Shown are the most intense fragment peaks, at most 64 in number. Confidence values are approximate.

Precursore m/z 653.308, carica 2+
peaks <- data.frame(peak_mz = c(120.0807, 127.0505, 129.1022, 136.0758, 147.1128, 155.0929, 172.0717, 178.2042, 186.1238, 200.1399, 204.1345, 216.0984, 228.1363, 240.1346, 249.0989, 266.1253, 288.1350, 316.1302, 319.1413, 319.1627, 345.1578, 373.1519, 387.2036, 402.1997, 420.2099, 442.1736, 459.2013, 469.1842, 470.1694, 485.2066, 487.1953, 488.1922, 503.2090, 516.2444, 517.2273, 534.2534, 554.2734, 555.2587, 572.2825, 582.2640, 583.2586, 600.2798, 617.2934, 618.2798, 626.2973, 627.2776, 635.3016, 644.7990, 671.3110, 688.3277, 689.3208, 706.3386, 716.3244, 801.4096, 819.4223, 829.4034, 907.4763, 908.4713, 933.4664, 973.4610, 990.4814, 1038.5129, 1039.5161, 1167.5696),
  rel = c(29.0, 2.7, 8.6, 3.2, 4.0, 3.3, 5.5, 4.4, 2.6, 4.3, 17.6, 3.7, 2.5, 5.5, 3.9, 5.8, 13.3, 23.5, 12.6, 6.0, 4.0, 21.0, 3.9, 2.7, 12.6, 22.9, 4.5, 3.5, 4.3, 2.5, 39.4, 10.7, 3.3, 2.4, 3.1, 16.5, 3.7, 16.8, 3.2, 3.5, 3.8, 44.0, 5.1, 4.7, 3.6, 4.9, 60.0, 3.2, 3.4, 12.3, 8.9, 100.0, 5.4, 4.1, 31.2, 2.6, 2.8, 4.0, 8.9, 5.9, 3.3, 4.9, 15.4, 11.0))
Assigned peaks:
147.11,y1
204.13,y2
319.16,y3
420.21,y4
534.25,y5
635.30,y6
706.34,y7
819.42,y8
933.47,y9
990.48,y10
316.13,b3
373.15,b4
487.20,b5
600.28,b6
671.31,b7
129.10,y1-18
186.12,y2-18
402.20,y4-18
516.24,y5-18
517.23,y5-17
617.29,y6-18
618.28,y6-17
688.33,y7-18
345.16,y7-17(2+)
801.41,y8-18
973.46,y10-17
469.18,b5-18
470.17,b5-17
582.26,b6-18
583.26,b6-17
288.14,a3
459.20,a5
572.28,a6
644.80,precursor-17(2+)
172.07,internal GN
200.14,internal NI-28
216.10,internal TN
228.14,internal NI
319.14,internal FGN
120.08,Imm-F
Suggested sequence: [Gln->pyro-Glu]-QGFGNIATNTDGK [99%]
Modified residues: cyclisation to pyroglutamate on the N-terminus
Calculated monoisotopic mass: 1304.5997 Da
Share of listed intensity explained: 78%
Bond coverage: 10 of 12
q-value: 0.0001
Measured neutral mass: 1304.601 Da

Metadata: The biological material was derived from Macaca mulatta. Sample details: material: depleted plasma; health: cortical injury of primary motor cortex; time: 14 days after injury (before second infusion). Enzyme: trypsin. These are HCD spectra acquired on Orbitrap Fusion Lumos.